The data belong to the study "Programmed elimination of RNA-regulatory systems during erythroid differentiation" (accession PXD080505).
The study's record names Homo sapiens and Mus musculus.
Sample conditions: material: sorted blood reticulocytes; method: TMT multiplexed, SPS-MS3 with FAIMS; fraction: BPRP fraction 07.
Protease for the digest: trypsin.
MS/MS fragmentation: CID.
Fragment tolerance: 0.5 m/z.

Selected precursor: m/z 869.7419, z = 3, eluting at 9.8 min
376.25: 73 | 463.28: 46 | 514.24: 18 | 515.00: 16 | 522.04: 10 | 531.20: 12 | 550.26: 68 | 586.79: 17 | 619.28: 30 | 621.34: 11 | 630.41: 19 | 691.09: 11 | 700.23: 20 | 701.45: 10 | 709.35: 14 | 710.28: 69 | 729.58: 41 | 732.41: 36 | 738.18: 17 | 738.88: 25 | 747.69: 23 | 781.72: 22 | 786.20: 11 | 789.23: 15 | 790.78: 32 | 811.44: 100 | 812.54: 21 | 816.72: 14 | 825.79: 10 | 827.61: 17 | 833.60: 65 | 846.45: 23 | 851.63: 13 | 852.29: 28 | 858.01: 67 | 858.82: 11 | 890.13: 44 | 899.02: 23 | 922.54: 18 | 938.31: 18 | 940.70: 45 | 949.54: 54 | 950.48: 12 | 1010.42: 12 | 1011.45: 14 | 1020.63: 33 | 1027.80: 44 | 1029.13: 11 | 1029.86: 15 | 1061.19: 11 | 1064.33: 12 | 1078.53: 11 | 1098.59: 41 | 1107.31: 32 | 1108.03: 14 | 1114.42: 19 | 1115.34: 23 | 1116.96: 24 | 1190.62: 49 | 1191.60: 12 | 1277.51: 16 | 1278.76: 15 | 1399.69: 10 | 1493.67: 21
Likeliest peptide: [TMT6plex]-SSSQLGGNTESSESSETC[Carbamidomethyl]SSK[TMT6plex]
Posterior probability: 99%
Competing matches: n/a
Elemental formula: C96[13C]8H173N27[15N]2O46S; Backbone bonds with an ion: 12 of 20; Protein: CCR4-NOT transcription complex subunit 10 (Cnot10, Q8BH15); Location: 487-507; Measured neutral mass: 2606.204 Da; Order taken from the database: S1-Q4, N8-E10, S12-E13, S15-E16
Identified fragments:
mz,ion
376.25,y1
463.28,y2
550.26,y3
710.28,y4
811.44,y5
514.24,y7 2+
1114.42,y8
709.35,y11 2+
938.31,y16 2+
619.28,b4
732.41,b5
846.45,b7
1190.62,b10
1277.51,b11
1493.67,b13
747.69,b13 2+
790.78,b14 2+
899.02,b16 2+
949.54,b17 2+
1116.96,b20 2+
922.54,y6-H2O
1010.42,y7-NH3
586.79,b10-H2O 2+
630.41,b11-H2O 2+
890.13,b16-H2O 2+
1020.63,b18-H2O 2+
940.70,b17-H2O 2+ or y6
812.54,y5 isotope
1191.60,b10 isotope